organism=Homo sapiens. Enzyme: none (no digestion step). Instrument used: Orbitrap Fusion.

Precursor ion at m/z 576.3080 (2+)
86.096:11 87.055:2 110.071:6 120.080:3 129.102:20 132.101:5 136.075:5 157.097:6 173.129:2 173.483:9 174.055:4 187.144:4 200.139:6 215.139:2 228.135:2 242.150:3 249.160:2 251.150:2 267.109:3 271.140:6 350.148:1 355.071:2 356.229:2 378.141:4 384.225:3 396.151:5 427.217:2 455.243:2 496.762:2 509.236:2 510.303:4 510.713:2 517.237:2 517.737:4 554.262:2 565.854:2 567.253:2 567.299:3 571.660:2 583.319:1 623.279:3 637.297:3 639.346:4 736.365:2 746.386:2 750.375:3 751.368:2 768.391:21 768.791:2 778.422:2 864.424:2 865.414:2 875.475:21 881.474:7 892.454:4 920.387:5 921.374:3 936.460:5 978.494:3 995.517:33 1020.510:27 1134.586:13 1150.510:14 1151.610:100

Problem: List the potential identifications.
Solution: GVNIEEHLQL (99%)

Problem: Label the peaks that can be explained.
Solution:
m/z 86.096: imm(L/I)
m/z 87.055: imm(N)
m/z 110.071: imm(H)
m/z 129.102: a2
m/z 132.101: y1
m/z 157.097: b2
m/z 242.150: y2-H2O
m/z 271.140: b3
m/z 356.229: a4
m/z 378.141: internal EEH-H2O
m/z 384.225: b4
m/z 396.151: internal EEH
m/z 509.236: internal IEEH
m/z 510.303: y4
m/z 567.299: precursor-H2O²⁺
m/z 639.346: y5
m/z 750.375: y6-H2O
m/z 751.368: y6-NH3
m/z 768.391: y6
m/z 881.474: y7
m/z 892.454: b8
m/z 978.494: y8-NH3
m/z 995.517: y8
m/z 1020.510: b9
m/z 1151.610: precursor

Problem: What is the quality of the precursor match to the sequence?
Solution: That is an error of +2.8 ppm, since the calculated m/z is 576.3064.

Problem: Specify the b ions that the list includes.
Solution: b2, b3, b4, b8 and b9.

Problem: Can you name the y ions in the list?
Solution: y1, y4, y5, y6, y7 and y8.

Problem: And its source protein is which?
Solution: E3 ubiquitin-protein ligase MYCBP2 (MYCBP2, O75592), residues 848 to 857.